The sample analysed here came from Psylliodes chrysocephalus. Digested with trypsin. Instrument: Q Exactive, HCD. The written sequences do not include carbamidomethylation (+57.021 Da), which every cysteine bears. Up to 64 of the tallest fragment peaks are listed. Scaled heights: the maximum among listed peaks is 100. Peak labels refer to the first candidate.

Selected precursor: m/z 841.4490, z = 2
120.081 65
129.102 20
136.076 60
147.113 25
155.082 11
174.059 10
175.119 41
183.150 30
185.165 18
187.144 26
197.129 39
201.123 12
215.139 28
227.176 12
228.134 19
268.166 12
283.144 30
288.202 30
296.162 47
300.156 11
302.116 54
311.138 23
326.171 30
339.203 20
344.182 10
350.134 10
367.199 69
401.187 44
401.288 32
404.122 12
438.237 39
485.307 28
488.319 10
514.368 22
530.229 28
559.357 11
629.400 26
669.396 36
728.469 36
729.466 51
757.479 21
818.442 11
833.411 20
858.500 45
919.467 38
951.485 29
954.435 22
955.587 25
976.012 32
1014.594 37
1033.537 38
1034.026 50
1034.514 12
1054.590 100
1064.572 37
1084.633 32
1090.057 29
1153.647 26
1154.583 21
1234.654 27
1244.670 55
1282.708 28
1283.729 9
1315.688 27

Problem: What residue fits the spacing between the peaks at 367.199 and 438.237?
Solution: Taking the difference yields 71.038, in agreement with alanine (A), residue mass 71.037.

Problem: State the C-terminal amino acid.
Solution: R = arginine.

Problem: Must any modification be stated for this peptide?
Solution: Yes, this peptide carries cyclisation to pyroglutamate on the N-terminus.

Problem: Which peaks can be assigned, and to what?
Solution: 175.119 = y1+; 288.202 = y2+; 401.288 = y3+; 514.368 = y4+; 629.400 = y5+; 728.469 = y6+; 955.587 = y8+; 1084.633 = y9+; 1244.670 = y10+; 1315.688 = y11+; 296.162 = b3+; 367.199 = b4+; 438.237 = b5+; 954.435 = b9+; 155.082 = a2+; 268.166 = a3+; 339.203 = a4+; 404.122 = int(CEN)

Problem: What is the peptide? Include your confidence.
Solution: (-17.03)-QALAACENLVDILIR, probability 99%

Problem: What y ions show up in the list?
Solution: y1, y2, y3, y4, y5, y6, y8, y9, y10 and y11.

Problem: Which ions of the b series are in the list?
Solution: b3, b4, b5 and b9.

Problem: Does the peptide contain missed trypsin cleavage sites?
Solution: There are none.

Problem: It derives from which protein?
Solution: Protein HGH1 homolog (PSYICH_LOCUS12990, A0A9P0D480), residues 321 to 335.